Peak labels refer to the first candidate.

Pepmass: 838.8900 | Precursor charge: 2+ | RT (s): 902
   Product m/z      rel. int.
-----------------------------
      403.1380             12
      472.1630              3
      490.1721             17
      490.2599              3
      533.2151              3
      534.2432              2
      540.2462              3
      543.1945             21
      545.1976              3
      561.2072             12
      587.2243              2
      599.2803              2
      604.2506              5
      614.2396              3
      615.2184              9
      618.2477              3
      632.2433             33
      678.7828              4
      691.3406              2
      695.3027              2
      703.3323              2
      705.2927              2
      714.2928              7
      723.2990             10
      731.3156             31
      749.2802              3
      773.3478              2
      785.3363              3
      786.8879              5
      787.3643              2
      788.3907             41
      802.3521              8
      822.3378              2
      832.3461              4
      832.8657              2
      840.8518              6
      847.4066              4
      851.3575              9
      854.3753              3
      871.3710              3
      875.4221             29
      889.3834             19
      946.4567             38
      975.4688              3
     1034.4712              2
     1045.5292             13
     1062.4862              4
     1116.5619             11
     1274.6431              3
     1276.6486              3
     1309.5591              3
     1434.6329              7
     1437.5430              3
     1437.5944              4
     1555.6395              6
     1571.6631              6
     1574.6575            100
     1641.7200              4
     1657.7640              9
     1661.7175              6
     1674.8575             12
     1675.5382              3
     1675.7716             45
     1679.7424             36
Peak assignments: y8 at 788.39 | y10 at 946.46 | b6 at 632.24 | b7 at 731.32 | y9 at 875.42 | b5-18 at 543.19 | b9 at 889.38 | b4 at 490.17 | y11 at 1045.53 | b5 at 561.21 | b3 at 403.14 | y12 at 1116.56 | b6-17 at 615.22 | b8 at 802.35 | b7-17 at 714.29 | a6 at 604.25 | y14 at 1274.64 | b4-18 at 472.16 | b6-18 at 614.24 | b9-18 at 871.37 | b8-17 at 785.34 | y4 at 490.26 | a5 at 533.22 | y7 at 691.34
Plausible peptides:
- (cam)-C(cam)GQSAAVASPGGSIDSR	50%

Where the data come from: The sample analysed here came from Mus musculus. Sample details: material: bone marrow myeloma cells; treatment: immunoprecipitation with anti-YBX1 antibody; extract: YBX1 immunoprecipitate, in-gel trypsin digest. The peptides come from proteins digested with trypsin. Instrument and fragmentation method: Q Exactive HF, CID.